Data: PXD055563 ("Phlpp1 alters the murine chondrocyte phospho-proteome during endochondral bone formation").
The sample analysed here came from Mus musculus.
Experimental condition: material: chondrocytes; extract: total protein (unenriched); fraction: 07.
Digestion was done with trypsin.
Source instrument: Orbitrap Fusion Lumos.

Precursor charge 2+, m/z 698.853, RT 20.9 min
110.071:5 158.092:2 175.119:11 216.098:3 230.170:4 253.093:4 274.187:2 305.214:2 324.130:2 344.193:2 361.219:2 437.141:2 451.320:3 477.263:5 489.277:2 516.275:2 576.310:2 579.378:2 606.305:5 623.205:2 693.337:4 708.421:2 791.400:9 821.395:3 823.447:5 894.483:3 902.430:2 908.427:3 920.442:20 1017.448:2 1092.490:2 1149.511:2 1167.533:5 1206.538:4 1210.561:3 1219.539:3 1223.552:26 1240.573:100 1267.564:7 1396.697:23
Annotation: 158.09 -> y1-NH3, 175.12 -> y1, 274.19 -> y2, 305.21 -> whole tag, 344.19 -> y3-NH3, 361.22 -> y3, 477.26 -> b2, 489.28 -> y4, 576.31 -> y5, 606.31 -> b3, 693.34 -> b4, 791.40 -> y7, 821.40 -> b5, 902.43 -> y8-H2O, 908.43 -> b6, 920.44 -> y8, 1396.70 -> p
Proposed sequence: [TMTpro]-GDESQSQSVR
Conf.: near certain
Next best: none
Modified residues: a TMTpro tag on the N-terminus; Theoretical neutral mass: 1395.6915 Da; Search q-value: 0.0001; Residues the ladder does not order: G1-D2